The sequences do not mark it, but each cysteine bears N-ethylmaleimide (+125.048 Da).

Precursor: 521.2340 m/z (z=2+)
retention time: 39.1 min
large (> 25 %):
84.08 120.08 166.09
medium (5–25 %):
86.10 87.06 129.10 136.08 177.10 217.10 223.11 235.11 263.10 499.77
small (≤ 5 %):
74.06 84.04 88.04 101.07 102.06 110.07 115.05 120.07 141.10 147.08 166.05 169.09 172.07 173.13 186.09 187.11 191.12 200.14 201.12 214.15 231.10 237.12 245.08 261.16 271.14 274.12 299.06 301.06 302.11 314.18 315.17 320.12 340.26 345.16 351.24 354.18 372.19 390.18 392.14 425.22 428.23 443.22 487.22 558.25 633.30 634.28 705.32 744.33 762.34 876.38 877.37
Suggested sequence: FDEK[+114.0429]ANGF [99%]
Modifications: a diglycine remnant of ubiquitin on K4; Calculated monoisotopic mass: 1040.4563 Da; Share of listed intensity explained: 60%; Backbone bonds with an ion: 6 of 7; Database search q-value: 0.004; Observed mass: 1040.453 Da; Peptide ends: one end was not made by the enzyme
Explained peaks: [(84.04, "imm(E-H2O)"), (87.06, "imm(N)"), (88.04, "imm(D)"), (102.06, "imm(E)"), (120.08, "imm(F)"), (166.09, "y1"), (172.07, "internal NG"), (186.09, "internal AN"), (223.11, "y2"), (235.11, "a2"), (245.08, "internal DE"), (263.10, "b2"), (314.18, "internal K[+114.0429]A"), (320.12, "y3-NH3"), (354.18, "internal EK[+114.0429]-H2O"), (372.19, "internal EK[+114.0429]"), (390.18, "y4-H2O"), (392.14, "b3"), (425.22, "internal EK[+114.0429]A-H2O"), (428.23, "internal K[+114.0429]AN"), (443.22, "internal EK[+114.0429]A"), (487.22, "internal DEK[+114.0429]"), (558.25, "internal DEK[+114.0429]A"), (633.30, "y5-NH3"), (634.28, "b4"), (705.32, "b5"), (762.34, "y6-NH3"), (876.38, "b7"), (877.37, "y7-NH3")]

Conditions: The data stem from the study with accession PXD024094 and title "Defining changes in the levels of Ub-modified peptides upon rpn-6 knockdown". The sample was obtained from Caenorhabditis elegans. The digest was prepared with trypsin. Recorded with HCD fragmentation (instrument: Q Exactive HF).